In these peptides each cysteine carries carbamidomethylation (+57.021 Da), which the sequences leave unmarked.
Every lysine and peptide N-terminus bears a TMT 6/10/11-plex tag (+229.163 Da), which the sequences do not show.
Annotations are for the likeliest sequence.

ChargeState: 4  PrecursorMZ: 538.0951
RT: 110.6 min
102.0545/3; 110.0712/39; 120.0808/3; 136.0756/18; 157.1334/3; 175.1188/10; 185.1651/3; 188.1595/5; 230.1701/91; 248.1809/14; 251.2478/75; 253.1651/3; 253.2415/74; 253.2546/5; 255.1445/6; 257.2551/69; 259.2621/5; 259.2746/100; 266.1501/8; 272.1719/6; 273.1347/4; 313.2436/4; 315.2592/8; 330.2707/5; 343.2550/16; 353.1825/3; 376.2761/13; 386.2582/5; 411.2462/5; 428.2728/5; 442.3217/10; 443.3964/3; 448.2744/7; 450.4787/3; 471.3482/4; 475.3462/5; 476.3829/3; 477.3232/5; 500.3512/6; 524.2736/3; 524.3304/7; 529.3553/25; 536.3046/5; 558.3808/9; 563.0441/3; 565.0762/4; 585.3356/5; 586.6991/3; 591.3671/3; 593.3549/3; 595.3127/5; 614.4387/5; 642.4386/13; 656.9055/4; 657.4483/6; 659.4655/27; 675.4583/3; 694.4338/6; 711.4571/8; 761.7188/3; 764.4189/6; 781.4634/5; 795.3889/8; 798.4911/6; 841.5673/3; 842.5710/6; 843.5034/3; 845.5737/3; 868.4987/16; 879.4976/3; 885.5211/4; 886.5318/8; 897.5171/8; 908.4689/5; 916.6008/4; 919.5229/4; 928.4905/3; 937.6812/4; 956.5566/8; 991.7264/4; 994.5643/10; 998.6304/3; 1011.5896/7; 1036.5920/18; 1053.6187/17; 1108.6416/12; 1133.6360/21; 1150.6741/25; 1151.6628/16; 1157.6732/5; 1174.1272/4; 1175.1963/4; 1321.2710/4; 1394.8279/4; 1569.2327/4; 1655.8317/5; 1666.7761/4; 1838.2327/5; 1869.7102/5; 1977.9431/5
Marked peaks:
* 175.1188 = y1 +R
* 272.1719 = y2 +P
* 428.2728 = y3 +R
* 711.4571 = y6 +GII
* 798.4911 = y7 +S
* 885.5211 = y8 +S
* 956.5566 = y9 +A
* 1053.6187 = y10 +P
* 1150.6741 = y11 +P
* 343.2550 = b1 +L
* 442.3217 = b2 +V
* 529.3553 = b3 +S
* 642.4386 = b4 +L
* 500.3512 = b5++ +K
* 255.1445 = y2-NH3
* 411.2462 = y3-NH3
* 524.3304 = y4-NH3
* 694.4338 = y6-NH3
* 781.4634 = y7-NH3
* 868.4987 = y8-NH3
* 1036.5920 = y10-NH3
* 1133.6360 = y11-NH3
* 315.2592 = a1
* 266.1501 = internal PPA
* 353.1825 = internal PPAS
* 558.3808 = internal SLK
* 657.4483 = internal VSLK
* 230.1701 = tag ion
Putative peptide: LVSLKPPASSGIIRPR
Estimated confidence: high
Other contenders: none found
PTMs: only the fixed ones | Formula: C92[13C]8H175N25[15N]2O24 | Bonds covered: 13 of 15 | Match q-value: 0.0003 | Protein: Sperm-associated antigen 17 (MGAL_10B059837, A0A8B6EU46) | Residues: 2286-2301 | Species: Mytilus galloprovincialis | Measured neutral mass: 2148.351 Da

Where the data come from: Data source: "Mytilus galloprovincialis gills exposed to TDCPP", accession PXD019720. The sample comes from Mytilus galloprovincialis. Sample details: run type: fraction series; material: gills; mixed conditions: control, solvent control (acetone) and TDCPP 10 µg/L at 7 and 28 days; extract: high pH reversed-phase peptide fraction; fraction: fraction 8. Proteolytic enzyme: trypsin. Spectra from LTQ Orbitrap Elite.